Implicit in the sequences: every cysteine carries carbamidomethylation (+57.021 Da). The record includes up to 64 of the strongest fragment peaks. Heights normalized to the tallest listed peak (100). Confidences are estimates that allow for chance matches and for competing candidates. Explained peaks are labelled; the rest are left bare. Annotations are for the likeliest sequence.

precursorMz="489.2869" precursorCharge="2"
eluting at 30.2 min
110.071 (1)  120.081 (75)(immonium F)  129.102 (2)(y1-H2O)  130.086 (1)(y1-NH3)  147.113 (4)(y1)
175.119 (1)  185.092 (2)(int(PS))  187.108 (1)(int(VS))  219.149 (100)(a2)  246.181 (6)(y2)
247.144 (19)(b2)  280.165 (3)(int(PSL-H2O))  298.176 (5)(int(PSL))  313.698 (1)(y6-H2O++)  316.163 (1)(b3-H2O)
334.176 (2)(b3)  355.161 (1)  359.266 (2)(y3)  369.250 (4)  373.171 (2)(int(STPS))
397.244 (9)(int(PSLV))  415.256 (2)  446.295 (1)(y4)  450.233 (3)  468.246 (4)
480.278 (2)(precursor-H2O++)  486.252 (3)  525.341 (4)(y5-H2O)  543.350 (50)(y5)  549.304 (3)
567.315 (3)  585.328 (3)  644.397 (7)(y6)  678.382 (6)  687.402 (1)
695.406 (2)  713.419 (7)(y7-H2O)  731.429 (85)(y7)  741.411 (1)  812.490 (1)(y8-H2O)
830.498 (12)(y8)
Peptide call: FVSTPSLVK (firm, 99%)
PTMs: none
Theoretical neutral mass: 976.5593 Da
Mass error: -0.1 ppm
Matched intensity: 91%
Bond coverage: 8 of 8
Neutral mass: 976.559 Da
Order not shown by the fragments: none

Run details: Recorded for this sample: run type: standard. Fragmentation technique: HCD. The peptides are synthetic standards.